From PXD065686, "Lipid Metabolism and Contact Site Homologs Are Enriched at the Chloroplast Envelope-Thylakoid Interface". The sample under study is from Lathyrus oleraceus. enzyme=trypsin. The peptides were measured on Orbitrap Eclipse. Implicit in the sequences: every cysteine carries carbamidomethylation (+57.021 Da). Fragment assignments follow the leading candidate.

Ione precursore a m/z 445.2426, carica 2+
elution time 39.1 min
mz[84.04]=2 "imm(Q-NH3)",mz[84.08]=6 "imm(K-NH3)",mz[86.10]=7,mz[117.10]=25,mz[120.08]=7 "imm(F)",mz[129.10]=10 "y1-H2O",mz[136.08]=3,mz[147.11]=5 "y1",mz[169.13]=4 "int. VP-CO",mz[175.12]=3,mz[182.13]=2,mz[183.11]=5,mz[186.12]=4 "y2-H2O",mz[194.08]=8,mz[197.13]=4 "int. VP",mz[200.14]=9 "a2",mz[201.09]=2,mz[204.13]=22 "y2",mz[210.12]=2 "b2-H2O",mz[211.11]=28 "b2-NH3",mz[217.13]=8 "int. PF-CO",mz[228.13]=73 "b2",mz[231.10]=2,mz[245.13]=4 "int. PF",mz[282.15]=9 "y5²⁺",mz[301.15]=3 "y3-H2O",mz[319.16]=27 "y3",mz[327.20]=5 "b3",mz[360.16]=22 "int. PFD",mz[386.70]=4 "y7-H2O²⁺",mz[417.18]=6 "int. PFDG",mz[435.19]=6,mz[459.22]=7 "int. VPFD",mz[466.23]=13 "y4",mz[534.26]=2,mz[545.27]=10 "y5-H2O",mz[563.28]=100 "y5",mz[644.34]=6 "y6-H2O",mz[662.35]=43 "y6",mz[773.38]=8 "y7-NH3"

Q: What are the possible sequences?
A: VQVPFDGK (99%)

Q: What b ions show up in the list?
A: b2 and b3.